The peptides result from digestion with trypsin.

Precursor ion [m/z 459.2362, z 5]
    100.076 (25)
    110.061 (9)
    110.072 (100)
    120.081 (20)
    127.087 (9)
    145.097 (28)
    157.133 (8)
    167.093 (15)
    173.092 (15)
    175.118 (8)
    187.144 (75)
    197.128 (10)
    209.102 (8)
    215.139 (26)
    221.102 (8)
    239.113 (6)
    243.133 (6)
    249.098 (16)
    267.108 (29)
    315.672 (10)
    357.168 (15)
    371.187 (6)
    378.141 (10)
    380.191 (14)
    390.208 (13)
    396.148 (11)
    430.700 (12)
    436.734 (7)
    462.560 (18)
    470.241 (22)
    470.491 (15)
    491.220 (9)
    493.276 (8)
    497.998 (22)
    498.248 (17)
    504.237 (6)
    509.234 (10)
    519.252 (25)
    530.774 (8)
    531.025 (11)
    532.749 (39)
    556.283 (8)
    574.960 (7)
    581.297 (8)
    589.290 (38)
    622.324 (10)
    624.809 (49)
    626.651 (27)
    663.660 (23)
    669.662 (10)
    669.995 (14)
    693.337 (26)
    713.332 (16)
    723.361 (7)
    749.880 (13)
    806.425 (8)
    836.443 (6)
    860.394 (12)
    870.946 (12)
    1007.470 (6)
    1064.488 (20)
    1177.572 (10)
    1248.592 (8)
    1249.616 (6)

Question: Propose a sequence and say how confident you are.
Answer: ATIEHEILHALGFFH[Carbamidomethyl]EQSR (fairly confident)

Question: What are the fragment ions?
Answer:
110.07: imm(H)
120.08: imm(F)
145.10: a2
173.09: b2
175.12: y1
187.14: internal TI-28
197.13: internal TI-18
209.10: internal HA
215.14: internal TI
239.11: internal EH-28
243.13: internal IE
249.10: internal EH-18
267.11: internal EH
357.17: y5^2
378.14: internal EHE-18
380.19: internal IEH
390.21: y3
396.15: internal EHE
430.70: y6^2
462.56: y11^3
493.28: internal HEIL
504.24: y7^2
509.23: internal IEHE
519.25: y4
532.75: y8^2
589.29: y9^2
624.81: y10^2
626.65: y15^3
669.66: y16^3
670.00: y16^3 iso1
693.34: y11^2
713.33: y5
749.88: y12^2
806.43: y13^2
860.39: y6
870.95: y14^2
1007.47: y7
1064.49: y8
1177.57: y9
1248.59: y10

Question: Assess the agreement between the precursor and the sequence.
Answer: The calculated m/z comes out at 459.2362, for an error of 0.0 ppm.